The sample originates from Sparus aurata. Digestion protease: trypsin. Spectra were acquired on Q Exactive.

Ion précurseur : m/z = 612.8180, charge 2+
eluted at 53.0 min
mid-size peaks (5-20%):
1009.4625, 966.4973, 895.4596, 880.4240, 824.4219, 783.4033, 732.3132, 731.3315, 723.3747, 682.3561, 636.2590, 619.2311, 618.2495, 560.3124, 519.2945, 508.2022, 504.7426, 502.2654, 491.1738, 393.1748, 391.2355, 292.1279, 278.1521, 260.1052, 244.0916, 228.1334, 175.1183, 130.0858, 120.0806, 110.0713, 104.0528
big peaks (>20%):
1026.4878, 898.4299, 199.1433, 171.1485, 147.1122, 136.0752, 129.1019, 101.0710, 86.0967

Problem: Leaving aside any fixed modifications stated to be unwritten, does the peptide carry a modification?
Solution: No, nothing to report.

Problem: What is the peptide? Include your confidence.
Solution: VVQDTYQIMK
Posterior probability: 0.99

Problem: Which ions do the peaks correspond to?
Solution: 147.1122 [y1+] | 278.1521 [y2+] | 391.2355 [y3+] | 519.2945 [y4+] | 682.3561 [y5+] | 783.4033 [y6+] | 898.4299 [y7+] | 1026.4878 [y8+] | 199.1433 [b2+] | 129.1019 [y1-H2O+] | 130.0858 [y1-NH3+] | 502.2654 [y4-NH3+] | 880.4240 [y7-H2O+] | 1009.4625 [y8-NH3+] | 504.7426 [y8-H2O++] | 171.1485 [a2+] | 228.1334 [internal-VQ] | 244.0916 [internal-QD] | 292.1279 [internal-YQ] | 393.1748 [internal-TYQ] | 508.2022 [internal-QDTY] | 86.0967 [immonium L/I] | 101.0710 [immonium Q] | 104.0528 [immonium M] | 136.0752 [immonium Y]

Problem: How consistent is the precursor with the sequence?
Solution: Theoretical m/z = 612.8183, thus error = -0.5 ppm.

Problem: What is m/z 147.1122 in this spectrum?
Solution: The peak at m/z 147.1122 comes from y1+, that is, the last residue (K), charge 1+.